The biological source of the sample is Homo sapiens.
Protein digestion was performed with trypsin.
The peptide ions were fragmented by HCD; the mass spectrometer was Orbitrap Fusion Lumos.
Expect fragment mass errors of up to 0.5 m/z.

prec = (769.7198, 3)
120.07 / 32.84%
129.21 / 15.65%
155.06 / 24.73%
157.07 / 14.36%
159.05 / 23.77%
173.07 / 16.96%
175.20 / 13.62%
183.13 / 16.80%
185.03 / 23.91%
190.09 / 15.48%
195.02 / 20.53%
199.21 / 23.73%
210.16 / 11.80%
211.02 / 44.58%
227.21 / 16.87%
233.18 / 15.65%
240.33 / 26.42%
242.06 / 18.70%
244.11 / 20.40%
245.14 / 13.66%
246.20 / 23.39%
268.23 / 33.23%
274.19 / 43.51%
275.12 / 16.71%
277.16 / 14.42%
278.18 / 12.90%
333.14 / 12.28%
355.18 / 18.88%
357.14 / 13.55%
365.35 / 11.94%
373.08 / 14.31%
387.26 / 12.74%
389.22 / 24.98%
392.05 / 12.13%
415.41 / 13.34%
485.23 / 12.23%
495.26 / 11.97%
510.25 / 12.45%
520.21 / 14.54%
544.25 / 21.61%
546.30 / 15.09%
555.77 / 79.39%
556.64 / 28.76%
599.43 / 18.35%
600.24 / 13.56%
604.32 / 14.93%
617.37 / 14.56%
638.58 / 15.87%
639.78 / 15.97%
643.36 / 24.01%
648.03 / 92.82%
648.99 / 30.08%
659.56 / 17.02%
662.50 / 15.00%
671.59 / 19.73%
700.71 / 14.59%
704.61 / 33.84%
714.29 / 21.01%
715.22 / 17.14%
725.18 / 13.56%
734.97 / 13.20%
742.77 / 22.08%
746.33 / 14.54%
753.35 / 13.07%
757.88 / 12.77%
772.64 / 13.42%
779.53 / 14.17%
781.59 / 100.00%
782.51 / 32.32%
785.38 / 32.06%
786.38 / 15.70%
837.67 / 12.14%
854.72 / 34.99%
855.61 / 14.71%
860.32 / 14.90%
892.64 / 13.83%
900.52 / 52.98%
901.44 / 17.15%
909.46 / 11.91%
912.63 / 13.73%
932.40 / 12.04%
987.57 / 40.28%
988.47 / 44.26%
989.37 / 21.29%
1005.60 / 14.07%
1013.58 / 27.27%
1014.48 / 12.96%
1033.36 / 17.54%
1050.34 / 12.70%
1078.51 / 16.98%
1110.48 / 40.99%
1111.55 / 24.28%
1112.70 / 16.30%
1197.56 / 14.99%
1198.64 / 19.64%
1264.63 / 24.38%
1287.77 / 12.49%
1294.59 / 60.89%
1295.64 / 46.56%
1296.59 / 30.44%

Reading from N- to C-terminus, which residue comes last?
The residue is arginine (R).

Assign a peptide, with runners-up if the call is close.
1) LLQDEFPGIPSPLDAAVECHR - 99%

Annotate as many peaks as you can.
781.59 is y15^2, 648.03 is y12^2 or b12^2, 555.77 is y10^2 or b10^2, 1294.59 is y12 or b12, 900.52 is y8 or b8, 1110.48 is y10 or b10, 854.72 is y16^2, 704.61 is y13^2 or b13^2, 120.07 is Imm-F, 785.38 is y7, 1013.58 is y9 or b9, 643.36 is y5, 199.21 is a2, 544.25 is y4, 714.29 is y6, 355.18 is b3, 227.21 is b2, 786.38 is y7 isotope, 1197.56 is y11 or b11, 746.33 is b6, 157.07 is y1-H2O or y2^2, 175.20 is y1